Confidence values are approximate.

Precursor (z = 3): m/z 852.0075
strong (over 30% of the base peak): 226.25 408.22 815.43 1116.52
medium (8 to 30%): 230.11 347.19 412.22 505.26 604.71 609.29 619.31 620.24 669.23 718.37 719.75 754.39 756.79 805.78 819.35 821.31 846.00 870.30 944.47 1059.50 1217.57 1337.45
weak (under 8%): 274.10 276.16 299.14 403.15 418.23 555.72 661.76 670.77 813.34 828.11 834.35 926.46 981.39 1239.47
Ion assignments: 276.16: y2 +EK; 347.19: y3 +A; 418.23: y4 +A; 505.26: y5 +S; 619.31: y6 +N; 718.37: y7 +V; 815.43: y8 +P; 408.22: y8^2; 944.47: y9 +E; 1059.50: y10 +D; 1116.52: y11 +G; 1217.57: y12 +T; 609.29: y12^2; 230.11: b2 +TQ; 604.71: b9^2; 1337.45: b10 +E; 669.23: b10^2; 719.75: b11^2 +T; 805.78: b13^2 +GD; 870.30: b14^2 +E; 926.46: y9-18; 299.14: b3-98; 412.22: b4-98; 981.39: b8-98; 555.72: b9-98^2; 1239.47: b10-98; 620.24: b10-98^2; 670.77: b11-98^2; 756.79: b13-98^2; 821.31: b14-98^2; 819.35: prec-98^3; 846.00: prec-18^3; 274.10: int TGD; 403.15: int ETGD
Assignment: TQS[Phospho]IDRS[Phospho]MEETGDEPVNSAAEK
Assignment confidence: very likely
Alternative assignments: T[Phospho]QSIDRS[Phospho]MEETGDEPVNSAAEK [long shot]
PTMs: phosphorylation on S3 and phosphorylation on S7
Calculated monoisotopic mass: 2552.9979 Da
Mass error: +1.1 ppm
Matched intensity: 85%
Cleavages seen: 13 of 21
Neutral mass: 2553.001 Da

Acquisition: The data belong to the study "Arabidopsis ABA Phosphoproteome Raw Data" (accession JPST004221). The sample analysed here came from Arabidopsis thaliana. Conditions of this sample: strain: Col-0; genotype: wild type; material: shoot; treatment: abscisic acid (ABA); dose: 50 µM; time: 90 min; extract: phosphopeptide enrichment (HAMMOC). Digestion of the proteins employed trypsin. Recorded with HCD fragmentation (instrument: Q Exactive).